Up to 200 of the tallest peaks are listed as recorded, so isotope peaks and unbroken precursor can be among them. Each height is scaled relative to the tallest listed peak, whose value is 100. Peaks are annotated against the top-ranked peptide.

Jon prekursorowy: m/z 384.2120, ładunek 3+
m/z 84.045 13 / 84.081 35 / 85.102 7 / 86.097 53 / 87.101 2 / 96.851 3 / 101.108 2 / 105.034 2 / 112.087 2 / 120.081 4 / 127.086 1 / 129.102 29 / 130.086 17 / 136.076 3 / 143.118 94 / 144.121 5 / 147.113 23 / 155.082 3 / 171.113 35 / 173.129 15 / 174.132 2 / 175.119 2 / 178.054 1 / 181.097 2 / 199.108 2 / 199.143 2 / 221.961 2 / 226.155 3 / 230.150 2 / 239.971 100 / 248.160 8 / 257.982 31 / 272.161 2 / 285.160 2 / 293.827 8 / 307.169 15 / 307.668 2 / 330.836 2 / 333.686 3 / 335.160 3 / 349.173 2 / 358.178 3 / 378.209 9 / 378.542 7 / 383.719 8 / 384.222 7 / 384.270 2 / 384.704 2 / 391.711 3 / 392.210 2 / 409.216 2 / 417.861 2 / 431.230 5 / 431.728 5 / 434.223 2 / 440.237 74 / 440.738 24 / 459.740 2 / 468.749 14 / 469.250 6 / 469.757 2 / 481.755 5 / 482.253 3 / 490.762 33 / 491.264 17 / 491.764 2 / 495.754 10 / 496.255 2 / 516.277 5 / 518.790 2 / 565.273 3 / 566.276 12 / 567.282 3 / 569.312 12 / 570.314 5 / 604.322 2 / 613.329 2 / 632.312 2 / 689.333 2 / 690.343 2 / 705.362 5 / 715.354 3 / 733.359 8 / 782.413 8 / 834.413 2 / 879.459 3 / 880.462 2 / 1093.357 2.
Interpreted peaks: y1 147.113, y2 248.160, y6 782.413, y6 2+ 391.711, y7 2+ 440.237, y7 3+ 293.827, y8 2+ 490.762, b2 171.113, b3 272.161, y1-H2O 129.102, y1-NH3 130.086, y2-H2O 230.150, y7-H2O 2+ 431.230, y7-NH3 2+ 431.728, y8-H2O 2+ 481.755, a2 143.118, prec-H2O 3+ 378.209, internal TP-H2O 181.097, internal TP 199.108, internal TPNR 469.250, internal PNRYT 632.312, internal PNRYTT 733.359, immonium K-NH3 84.081, immonium L/I 86.097, immonium K 101.108, immonium R-NH3 112.087, immonium Y 136.076, immonium L/I iso1 87.101, a2 iso1 144.121, prec-H2O 3+ iso1 378.542, y6 2+ iso1 392.210, y7 2+ iso1 440.738, y8-H2O 2+ iso1 482.253, y8 2+ iso1 491.264, y8 2+ iso2 491.764
Proposed peptide: GLTPNRYTTK, near certain, 99%
Chemical formula: C50H83N15O16; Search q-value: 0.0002; Precursor neutral mass: 1149.614 Da; Residues the ladder does not order: G1-L2, N5-T8

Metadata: The sample was prepared from Arabidopsis thaliana. enzyme=trypsin. These spectra were measured on Q Exactive.